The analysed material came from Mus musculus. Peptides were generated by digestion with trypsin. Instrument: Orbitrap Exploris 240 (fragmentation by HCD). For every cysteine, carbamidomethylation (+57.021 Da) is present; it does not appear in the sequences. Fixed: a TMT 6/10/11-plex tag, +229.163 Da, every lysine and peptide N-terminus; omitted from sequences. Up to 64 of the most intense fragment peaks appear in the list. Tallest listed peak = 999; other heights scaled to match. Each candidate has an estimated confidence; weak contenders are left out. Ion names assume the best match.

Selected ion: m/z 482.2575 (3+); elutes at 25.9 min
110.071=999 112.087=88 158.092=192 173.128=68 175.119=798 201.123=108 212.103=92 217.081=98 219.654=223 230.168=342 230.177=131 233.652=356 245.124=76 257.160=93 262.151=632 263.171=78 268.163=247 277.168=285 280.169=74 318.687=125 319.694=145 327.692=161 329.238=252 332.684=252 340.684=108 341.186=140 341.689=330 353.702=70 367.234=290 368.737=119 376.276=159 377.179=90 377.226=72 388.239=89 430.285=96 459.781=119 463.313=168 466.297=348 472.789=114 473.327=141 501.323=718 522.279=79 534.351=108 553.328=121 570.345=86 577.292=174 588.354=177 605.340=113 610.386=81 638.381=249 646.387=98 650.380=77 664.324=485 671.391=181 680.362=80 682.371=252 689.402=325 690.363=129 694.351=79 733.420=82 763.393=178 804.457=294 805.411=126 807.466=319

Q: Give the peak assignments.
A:
175.119 y1
262.151 y2
377.179 y3
577.292 y5
664.324 y6
763.393 y7
329.238 b1
466.297 b2
233.652 b2 2+
553.328 b3
277.168 b3 2+
682.371 b4
341.689 b4 2+
158.092 y1-NH3
245.124 y2-NH3
268.163 b3-H2O 2+
332.684 b4-H2O 2+
173.128 internal SL-CO
201.123 internal SL
217.081 internal SE
110.071 Imm-H
112.087 Imm-R-NH3
230.168 whole tag

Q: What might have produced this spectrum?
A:
#1 VHSEVSSLDSR, 99%

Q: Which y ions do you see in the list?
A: y1, y2, y3, y5, y6 and y7.

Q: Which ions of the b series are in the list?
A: b1, b2, b3 and b4.

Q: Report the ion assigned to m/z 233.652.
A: Ion b2 2+ is the peak at m/z 233.652: the first 2 residues (VH), charge 2+.